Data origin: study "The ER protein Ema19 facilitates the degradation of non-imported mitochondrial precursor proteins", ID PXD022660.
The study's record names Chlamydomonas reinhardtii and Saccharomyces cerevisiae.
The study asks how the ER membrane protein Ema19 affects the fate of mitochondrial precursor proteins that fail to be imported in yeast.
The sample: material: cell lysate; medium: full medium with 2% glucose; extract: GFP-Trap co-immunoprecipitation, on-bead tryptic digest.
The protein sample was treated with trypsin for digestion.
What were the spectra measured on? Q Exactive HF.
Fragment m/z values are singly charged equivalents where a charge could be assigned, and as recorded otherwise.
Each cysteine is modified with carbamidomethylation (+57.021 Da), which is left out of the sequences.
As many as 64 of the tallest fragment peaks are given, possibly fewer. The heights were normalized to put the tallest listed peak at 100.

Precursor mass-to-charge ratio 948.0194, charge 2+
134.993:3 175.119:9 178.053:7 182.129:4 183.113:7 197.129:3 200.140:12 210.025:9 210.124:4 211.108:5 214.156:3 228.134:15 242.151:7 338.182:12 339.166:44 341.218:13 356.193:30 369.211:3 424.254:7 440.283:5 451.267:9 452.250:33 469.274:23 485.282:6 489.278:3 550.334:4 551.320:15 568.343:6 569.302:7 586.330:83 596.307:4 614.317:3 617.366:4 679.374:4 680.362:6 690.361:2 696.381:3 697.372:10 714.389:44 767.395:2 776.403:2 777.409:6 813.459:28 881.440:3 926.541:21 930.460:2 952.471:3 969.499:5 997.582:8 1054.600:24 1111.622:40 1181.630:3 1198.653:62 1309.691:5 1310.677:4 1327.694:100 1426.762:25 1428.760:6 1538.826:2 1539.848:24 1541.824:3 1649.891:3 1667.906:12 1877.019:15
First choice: unassigned